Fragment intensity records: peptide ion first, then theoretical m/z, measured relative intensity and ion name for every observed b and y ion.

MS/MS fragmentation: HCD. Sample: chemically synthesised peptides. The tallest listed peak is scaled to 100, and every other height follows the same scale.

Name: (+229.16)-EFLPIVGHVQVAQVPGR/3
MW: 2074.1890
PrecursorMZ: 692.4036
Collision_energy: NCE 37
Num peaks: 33
175.119 10 y1
232.140 1 y2
329.193 30 y3
359.213 16 b1
428.262 8 y4
506.281 28 b2
545.809 9 y10 2+
556.320 10 y5
561.829 35 b8 2+
574.320 4 y11 2+
611.363 17 b9 2+
619.365 100 b3
623.854 3 y12 2+
627.357 39 y6
675.393 22 b10 2+
716.418 14 b4
724.927 8 b11 2+
726.426 36 y7
728.923 4 y14 2+
760.445 6 b12 2+
824.475 4 b13 2+
829.502 50 b5
854.484 81 y8
874.009 1 b14 2+
928.570 25 b6
953.553 48 y9
985.592 64 b7
1090.612 6 y10
1122.651 2 b8
1147.633 17 y11
1246.702 5 y12
1359.786 1 y13
1456.838 4 y14

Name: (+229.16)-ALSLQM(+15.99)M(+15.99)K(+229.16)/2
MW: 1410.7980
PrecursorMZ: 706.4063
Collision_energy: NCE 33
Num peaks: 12
301.207 100 b1
376.276 49 y1
414.291 88 b2
501.323 68 b3
523.311 15 y2
614.407 57 b4
742.466 59 b5
798.405 12 y4
889.501 8 b6
911.489 4 y5
998.521 8 y6
1111.605 8 y7

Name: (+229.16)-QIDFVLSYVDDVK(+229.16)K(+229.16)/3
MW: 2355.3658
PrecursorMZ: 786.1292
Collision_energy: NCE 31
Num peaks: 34
120.081 2 F immonium
358.229 30 b1
367.270 7 y2 2+
376.276 22 y1
416.805 100 y3 2+
471.313 14 b2
474.318 88 y4 2+
531.832 10 y5 2+
581.366 9 y6 2+
586.340 49 b3
662.897 10 y7 2+
706.414 17 y8 2+
733.408 21 b4
733.534 9 y2
762.956 20 y9 2+
812.490 8 y10 2+
832.477 25 b5
832.602 3 y3
886.024 57 y11 2+
943.537 25 y12 2+
945.561 15 b6
947.629 9 y4
991.056 16 b13 2+
1000.079 36 y13 2+
1032.593 12 b7
1062.656 20 y5
1161.724 12 y6
1195.656 4 b8
1294.724 5 b9
1324.788 5 y7
1409.751 23 b10
1411.820 10 y8
1524.778 23 b11
1623.847 2 b12

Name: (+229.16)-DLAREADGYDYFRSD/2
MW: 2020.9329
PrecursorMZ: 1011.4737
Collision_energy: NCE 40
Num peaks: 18
221.077 6 y2
345.197 65 b1
377.178 12 y3
458.281 29 b2
500.767 30 b7 2+
524.246 9 y4
529.318 20 b3
610.809 6 b9 2+
668.323 50 b10 2+
685.419 11 b4
687.310 100 y5
749.854 7 b11 2+
802.337 12 y6
839.379 18 y14 2+
1000.526 45 b7
1022.421 56 y8
1208.485 7 y10
1335.638 24 b10

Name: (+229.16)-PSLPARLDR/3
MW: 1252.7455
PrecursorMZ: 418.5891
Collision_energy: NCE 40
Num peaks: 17
175.119 100 y1
280.169 6 y4 2+
290.146 8 y2
315.688 1 y5 2+
327.223 2 b1
364.214 15 y6 2+
403.230 18 y3
414.255 99 b2
420.756 7 y7 2+
426.269 8 b6 2+
464.272 8 y8 2+
527.339 37 b3
540.324 17 b8 2+
624.392 1 b4
695.429 3 b5
727.421 4 y6
927.537 1 y8

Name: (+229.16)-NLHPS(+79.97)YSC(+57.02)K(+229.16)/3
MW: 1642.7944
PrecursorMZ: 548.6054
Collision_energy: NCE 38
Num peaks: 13
268.657 4 y2 2+
297.682 22 b3 2+
312.173 6 y3 2+
344.213 32 b1
346.208 2 b4 2+
376.276 35 y1
393.704 2 y4 2+
457.297 99 b2
525.730 6 y6 2+
536.306 34 y2
594.356 100 b3
623.338 45 y3
786.402 16 y4

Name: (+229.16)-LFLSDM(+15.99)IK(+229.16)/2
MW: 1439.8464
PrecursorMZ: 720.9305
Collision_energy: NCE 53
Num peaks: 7
343.254 100 b1
376.276 28 y1
489.360 7 y2
490.323 37 b2
603.407 8 b3
690.439 3 b4
805.466 10 b5

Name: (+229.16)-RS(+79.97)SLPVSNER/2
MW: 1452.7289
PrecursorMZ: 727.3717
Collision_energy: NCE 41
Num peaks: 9
175.119 100 y1
304.162 12 y2
386.271 32 b1
418.204 8 y3
505.237 12 y4
604.305 4 y5
701.358 33 y6
814.442 11 y7
901.474 20 y8

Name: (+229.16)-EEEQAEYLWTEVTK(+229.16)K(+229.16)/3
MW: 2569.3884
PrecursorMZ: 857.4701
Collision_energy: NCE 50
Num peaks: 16
359.213 50 b1
376.276 34 y1
417.794 1 y3 2+
467.328 2 y4 2+
488.255 64 b2
617.298 80 b3
733.534 6 y2
745.357 100 b4
816.394 63 b5
834.581 7 y3
933.650 4 y4
945.436 79 b6
1062.692 2 y5
1108.500 18 b7
1163.740 2 y6
1221.584 4 b8

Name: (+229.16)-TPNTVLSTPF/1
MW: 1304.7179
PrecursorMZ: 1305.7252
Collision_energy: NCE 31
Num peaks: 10
263.139 8 y2
331.218 49 b1
364.187 2 y3
542.314 14 b3
643.361 59 b4
742.430 100 b5
855.514 88 b6
942.546 85 b7
975.515 5 y9
1043.593 59 b8

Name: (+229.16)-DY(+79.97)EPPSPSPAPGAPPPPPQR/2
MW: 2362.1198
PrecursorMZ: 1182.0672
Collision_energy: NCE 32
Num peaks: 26
175.119 6 y1
345.197 12 b1
400.230 5 y3
497.283 11 y4
588.227 10 b2
594.336 17 y5
691.389 19 y6
717.269 81 b3
788.441 100 y7
814.322 14 b4
823.936 39 y17 2+
916.500 3 y9
998.407 17 b6
1013.553 42 y10
1084.590 4 y11
1181.643 35 y12
1268.675 2 y13
1350.582 20 b10
1365.727 26 y14
1452.759 4 y15
1504.656 4 b12
1549.812 7 y16
1575.693 32 b13
1646.865 42 y17
1672.746 3 b14
1775.907 3 y18

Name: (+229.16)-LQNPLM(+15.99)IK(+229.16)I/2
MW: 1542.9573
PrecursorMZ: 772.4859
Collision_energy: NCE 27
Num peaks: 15
343.254 86 b1
471.313 52 b2
480.312 6 y6 2+
489.360 32 y2
585.356 86 b3
601.362 6 y8 2+
602.444 18 y3
706.939 100 b8 2+
749.479 15 y4
795.493 18 b5
942.528 11 b6
959.616 42 y6
1055.612 11 b7
1073.659 22 y7
1201.718 20 y8